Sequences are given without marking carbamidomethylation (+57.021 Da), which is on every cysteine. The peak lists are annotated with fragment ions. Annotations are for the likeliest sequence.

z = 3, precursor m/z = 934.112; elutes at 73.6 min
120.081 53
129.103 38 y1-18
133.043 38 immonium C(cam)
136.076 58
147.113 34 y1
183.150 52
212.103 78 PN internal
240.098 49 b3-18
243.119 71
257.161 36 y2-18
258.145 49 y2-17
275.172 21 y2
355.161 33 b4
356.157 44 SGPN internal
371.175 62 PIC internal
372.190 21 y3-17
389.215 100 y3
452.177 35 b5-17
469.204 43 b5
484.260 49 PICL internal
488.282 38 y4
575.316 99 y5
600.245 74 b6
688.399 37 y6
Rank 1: (+42.01)-ASGPNMMAPICLVENNNEQLSVNQK - 90%
Modifications: acetylation on the N-terminus
Formula: C115H190N34O41S3
Calculated monoisotopic mass: 2799.2990 Da
Bond coverage: 9 of 24
Neutral mass: 2799.314 Da
Order not fixed by the main ion series: A1-P4, M7-Q19

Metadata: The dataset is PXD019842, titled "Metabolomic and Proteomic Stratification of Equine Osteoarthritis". Organism: Equus caballus. Conditions of this sample: material: synovial fluid; extract: ProteoMiner depleted. Digestion enzyme: trypsin. Spectra from Q Exactive.